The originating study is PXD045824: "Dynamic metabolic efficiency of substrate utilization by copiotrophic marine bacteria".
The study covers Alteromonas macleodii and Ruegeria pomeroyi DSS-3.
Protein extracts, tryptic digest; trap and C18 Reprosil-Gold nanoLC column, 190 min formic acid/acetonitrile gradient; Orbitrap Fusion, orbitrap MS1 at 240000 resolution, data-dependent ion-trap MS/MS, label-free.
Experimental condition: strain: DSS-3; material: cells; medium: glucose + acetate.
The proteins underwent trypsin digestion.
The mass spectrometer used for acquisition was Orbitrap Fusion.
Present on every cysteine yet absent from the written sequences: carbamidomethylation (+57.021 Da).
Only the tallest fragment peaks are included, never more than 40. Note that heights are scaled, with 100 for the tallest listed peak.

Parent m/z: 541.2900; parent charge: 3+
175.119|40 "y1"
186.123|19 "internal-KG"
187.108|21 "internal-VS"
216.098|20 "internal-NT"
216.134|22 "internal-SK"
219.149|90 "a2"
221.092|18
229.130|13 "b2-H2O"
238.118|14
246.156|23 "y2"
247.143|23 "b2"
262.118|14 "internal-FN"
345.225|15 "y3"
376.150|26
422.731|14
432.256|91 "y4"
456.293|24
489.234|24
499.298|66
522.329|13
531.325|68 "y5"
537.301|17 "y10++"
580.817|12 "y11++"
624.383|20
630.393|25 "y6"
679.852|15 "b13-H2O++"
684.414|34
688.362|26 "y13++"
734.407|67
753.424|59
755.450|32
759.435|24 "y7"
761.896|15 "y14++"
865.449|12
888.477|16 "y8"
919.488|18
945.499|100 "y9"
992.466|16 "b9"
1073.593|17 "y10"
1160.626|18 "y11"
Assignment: VFNTSKGEEVVSVAR
Conf.: 99%
Other possibilities: none
Formula: C70H116N20O24; Calculated monoisotopic mass: 1620.8471 Da; Mass error: +0.6 ppm; Backbone bonds with an ion: 13 of 14; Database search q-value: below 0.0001; Source protein: DNA gyrase subunit A (gyrA, Q5LRS4); Position in protein: 886-900; Precursor neutral mass: 1620.848 Da; Stretches of unproven order: N3-T4
Apparently also in the isolation window: RLSVPAELAGKPVQR, charge 3, m/z 540.99; its peaks: b4 456.293, y4 499.298, b6 624.383, y6 684.414, b7 753.424, y7 755.450